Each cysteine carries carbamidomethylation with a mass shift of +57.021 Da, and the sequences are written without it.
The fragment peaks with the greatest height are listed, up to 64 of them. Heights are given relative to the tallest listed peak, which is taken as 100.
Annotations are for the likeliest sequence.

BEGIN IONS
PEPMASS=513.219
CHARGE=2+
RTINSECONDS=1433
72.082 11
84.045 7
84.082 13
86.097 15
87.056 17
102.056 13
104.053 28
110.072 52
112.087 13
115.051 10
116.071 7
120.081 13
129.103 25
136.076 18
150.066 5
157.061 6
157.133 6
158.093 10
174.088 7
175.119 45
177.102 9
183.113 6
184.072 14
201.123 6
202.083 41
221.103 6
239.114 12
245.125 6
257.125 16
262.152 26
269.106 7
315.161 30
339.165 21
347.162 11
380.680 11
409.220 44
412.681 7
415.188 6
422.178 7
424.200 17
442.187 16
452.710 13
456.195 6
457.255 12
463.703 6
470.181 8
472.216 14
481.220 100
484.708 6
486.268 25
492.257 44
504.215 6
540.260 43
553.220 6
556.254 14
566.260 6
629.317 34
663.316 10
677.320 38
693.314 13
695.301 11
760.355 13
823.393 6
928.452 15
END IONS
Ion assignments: 175.119 [y1 +R] | 262.152 [y2 +S] | 409.220 [y3 +F] | 540.260 [y4 +M] | 677.320 [y5 +H] | 339.165 [y5++] | 412.681 [y6++ +M(+15.99)] | 456.195 [y7++ +S] | 484.708 [y8++ +G] | 115.051 [b2 +GG] | 202.083 [b3 +S] | 158.093 [y1-NH3] | 245.125 [y2-NH3] | 760.355 [y6-CH4SO] | 380.680 [y6-CH4SO++] | 424.200 [y7-CH4SO++] | 452.710 [y8-CH4SO++] | 184.072 [b3-H2O] | 422.178 [b5-CH4SO] | 553.220 [b6-CH4SO] | 87.056 [a2] | 174.088 [a3] | 481.220 [prec-CH4SO++] | 504.215 [prec-H2O++] | 269.106 [HM internal] | 104.053 [immonium M] | 110.072 [immonium H] | 112.087 [immonium R-NH3] | 120.081 [immonium F]
Candidate sequences:
1) GGSM(+15.99)HMFSR (0.60)
2) GGSMHM(+15.99)FSR (0.40)
Observed mass: 1024.423 Da

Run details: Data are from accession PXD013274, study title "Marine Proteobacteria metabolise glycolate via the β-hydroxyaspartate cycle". The sample was taken from Paracoccus denitrificans PD1222. Experimental condition: strain: PD1222; material: cells; time: mid-exponential phase; extract: SDS lysate, tryptic peptides (SP3). Proteins were subjected to digestion with trypsin. The spectra were recorded on Q Exactive.